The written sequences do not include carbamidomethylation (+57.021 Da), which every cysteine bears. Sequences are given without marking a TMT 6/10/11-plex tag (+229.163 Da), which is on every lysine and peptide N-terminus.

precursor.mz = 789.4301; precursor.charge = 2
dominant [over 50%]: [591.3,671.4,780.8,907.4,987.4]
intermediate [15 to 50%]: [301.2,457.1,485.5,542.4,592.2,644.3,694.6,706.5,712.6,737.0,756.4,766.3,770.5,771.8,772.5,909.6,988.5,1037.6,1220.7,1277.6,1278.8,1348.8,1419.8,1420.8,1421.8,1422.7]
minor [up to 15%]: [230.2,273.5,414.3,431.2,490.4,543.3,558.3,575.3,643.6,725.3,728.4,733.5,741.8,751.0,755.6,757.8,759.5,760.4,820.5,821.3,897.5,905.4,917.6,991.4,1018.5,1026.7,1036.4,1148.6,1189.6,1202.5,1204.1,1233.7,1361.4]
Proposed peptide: AIQESNDTNK
ID confidence: 0.99
Mods: only the fixed ones | Molecular formula: C60[13C]8H114N16[15N]2O24 | Calculated mass: 1576.8462 Da | Mass error: -0.4 ppm | Intensity explained: 46% | Protein: UPF0729 protein C18orf32 (C18orf32, Q8TCD1) | Protein's organism: Homo sapiens | Neutral mass: 1576.846 Da | Residues the ladder does not order: none
Fragment matches: 301.2 (b1), 414.3 (b2), 490.4 (y2), 542.4 (b3), 543.3 (b3 13C), 591.3 (y3), 592.2 (y3 13C), 671.4 (b4), 706.5 (y4), 780.8 (parent-18^2), 820.5 (y5), 821.3 (y5 13C), 907.4 (y6), 987.4 (b7), 988.5 (b7 13C), 1018.5 (y7-18), 1036.4 (y7), 1202.5 (b9), 1277.6 (y9)

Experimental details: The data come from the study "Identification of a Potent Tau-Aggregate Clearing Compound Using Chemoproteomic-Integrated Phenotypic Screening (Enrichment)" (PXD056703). Taxonomy: Homo sapiens. Sample details: strain: SH-SY5Y; material: cell lysate; extract: streptavidin enrichment of probe-labelled proteins. Digestion was done with trypsin. For these measurements the instrument was Orbitrap Fusion Lumos and fragmentation was done by CID. Fragment m/z values are accurate only to about 0.5.